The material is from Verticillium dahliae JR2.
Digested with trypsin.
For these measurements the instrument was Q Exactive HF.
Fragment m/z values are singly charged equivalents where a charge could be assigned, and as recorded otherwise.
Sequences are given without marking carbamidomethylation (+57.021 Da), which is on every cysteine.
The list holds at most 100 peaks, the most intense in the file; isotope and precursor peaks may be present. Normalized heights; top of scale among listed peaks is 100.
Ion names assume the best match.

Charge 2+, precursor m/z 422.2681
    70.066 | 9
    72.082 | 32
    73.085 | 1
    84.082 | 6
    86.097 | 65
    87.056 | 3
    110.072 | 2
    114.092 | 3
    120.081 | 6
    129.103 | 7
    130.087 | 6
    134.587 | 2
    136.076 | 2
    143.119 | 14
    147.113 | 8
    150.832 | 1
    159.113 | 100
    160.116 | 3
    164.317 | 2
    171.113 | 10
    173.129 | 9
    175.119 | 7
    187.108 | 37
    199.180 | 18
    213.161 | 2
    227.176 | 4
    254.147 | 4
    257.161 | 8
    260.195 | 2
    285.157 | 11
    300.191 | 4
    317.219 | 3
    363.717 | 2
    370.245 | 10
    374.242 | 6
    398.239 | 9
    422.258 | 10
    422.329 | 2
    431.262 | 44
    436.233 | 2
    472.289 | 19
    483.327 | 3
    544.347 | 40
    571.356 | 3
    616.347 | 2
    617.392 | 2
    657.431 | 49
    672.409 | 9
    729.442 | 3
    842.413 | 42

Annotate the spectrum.
159.11 a2, 86.10 imm(L/I), 657.43 y7, 431.26 y5, 544.35 y6, 187.11 b2, 72.08 imm(V), 199.18 int(IL-28), 143.12 int(LG-28), 285.16 int(LGGG), 171.11 int(LG), 147.11 y1, 129.10 y1-18, 130.09 y1-17, 374.24 y4, 84.08 imm(K-17), 227.18 int(IL), 300.19 b3, 317.22 y3, 160.12 a2 13C, 260.20 y2, 213.16 int(VI), 73.09 imm(V) 13C

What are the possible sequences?
SVILGGGIK
Certainty: 99%